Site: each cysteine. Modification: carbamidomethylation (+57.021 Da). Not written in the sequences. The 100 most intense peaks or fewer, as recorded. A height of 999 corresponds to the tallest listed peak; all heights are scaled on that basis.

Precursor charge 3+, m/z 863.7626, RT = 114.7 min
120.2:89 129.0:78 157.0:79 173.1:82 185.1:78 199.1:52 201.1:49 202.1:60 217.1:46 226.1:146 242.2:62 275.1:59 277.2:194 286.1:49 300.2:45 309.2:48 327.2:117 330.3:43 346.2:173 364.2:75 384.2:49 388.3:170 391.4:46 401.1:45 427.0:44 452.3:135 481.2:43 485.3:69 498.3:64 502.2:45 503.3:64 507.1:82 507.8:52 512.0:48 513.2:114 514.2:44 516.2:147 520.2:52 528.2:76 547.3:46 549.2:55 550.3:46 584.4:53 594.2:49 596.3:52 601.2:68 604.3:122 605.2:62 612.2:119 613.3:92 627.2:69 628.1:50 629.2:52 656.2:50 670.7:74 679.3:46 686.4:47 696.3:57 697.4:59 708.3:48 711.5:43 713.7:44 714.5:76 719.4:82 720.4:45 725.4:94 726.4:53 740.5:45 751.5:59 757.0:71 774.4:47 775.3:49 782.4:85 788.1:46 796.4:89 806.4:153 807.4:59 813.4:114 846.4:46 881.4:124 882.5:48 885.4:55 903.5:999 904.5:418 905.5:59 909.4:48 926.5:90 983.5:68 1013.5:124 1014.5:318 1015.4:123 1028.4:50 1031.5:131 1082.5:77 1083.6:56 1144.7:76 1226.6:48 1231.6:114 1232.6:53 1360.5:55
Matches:
1) SNPQTGEVIGVFESIQPSDTDLGAK | very high
Modified residues: none
Formula: C111H177N29O42
Precursor error: +2.1 ppm
Share of listed intensity explained: 50%
Cleavages seen: 15 of 24
Observed mass: 2588.266 Da
Peak labels: 388.3 = y4; 503.3 = y5; 604.3 = y6; 719.4 = y7; 806.4 = y8; 903.5 = y9; 452.3 = y9(2+); 1031.5 = y10; 516.2 = y10(2+); 1144.7 = y11; 1231.6 = y12; 202.1 = b2; 528.2 = b5; 813.4 = b8; 926.5 = b9; 983.5 = b10; 1082.5 = b11; 201.1 = y2-NH3; 485.3 = y5-H2O; 1013.5 = y10-H2O; 1014.5 = y10-NH3; 185.1 = b2-NH3; 696.3 = b7-H2O; 796.4 = b8-NH3; 909.4 = b9-NH3; 120.2 = F immonium; 605.2 = y6 iso1; 720.4 = y7 iso1; 807.4 = y8 iso1; 904.5 = y9 iso1; 1015.4 = y10-NH3 iso1; 1083.6 = b11 iso1; 1232.6 = y12 iso1

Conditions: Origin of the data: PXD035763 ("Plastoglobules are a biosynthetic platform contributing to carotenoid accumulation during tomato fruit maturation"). organism=Solanum lycopersicum. Experimental condition: strain: Micro-Tom; material: fruit plastoglobules. Protease: trypsin. The measurements were made on Orbitrap Exploris 480. Fragments were measured at unit resolution, so match them within 0.5 m/z.